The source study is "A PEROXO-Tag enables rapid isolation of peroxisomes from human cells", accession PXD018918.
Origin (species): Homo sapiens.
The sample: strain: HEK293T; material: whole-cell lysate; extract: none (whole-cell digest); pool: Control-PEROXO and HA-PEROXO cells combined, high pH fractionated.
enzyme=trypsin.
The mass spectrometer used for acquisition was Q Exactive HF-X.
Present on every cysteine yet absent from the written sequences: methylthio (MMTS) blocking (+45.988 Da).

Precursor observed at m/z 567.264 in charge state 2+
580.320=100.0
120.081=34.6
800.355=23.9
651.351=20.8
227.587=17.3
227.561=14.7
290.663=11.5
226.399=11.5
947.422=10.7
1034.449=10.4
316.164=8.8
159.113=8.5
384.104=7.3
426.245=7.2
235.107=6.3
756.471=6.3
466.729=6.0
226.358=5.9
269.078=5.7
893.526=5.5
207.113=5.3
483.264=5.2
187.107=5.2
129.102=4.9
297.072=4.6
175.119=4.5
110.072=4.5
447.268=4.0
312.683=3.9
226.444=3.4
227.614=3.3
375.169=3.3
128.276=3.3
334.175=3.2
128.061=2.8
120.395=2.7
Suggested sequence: VSFCAPGPPGR, probability 99%
Modified residues: only the fixed ones | Monoisotopic mass: 1132.5158 Da | Source protein: Ribonucleoprotein PTB-binding 1 (RAVER1, Q8IY67) | Location: 294-304 | Protein's organism: Homo sapiens | Observed mass: 1132.513 Da | Order not shown by the fragments: P8-G10
Annotated peaks:
m/z 175.12: y1
m/z 426.25: y4
m/z 483.26: y5
m/z 580.32: y6
m/z 290.66: y6++
m/z 651.35: y7
m/z 800.36: y8
m/z 947.42: y9
m/z 1034.45: y10
m/z 187.11: b2
m/z 334.18: b3
m/z 316.16: b3-H2O
m/z 159.11: a2
m/z 207.11: internal-SF-CO
m/z 235.11: internal-SF
m/z 269.08: internal-FC-CO
m/z 297.07: internal-FC
m/z 384.10: internal-SFC
m/z 120.08: Imm-F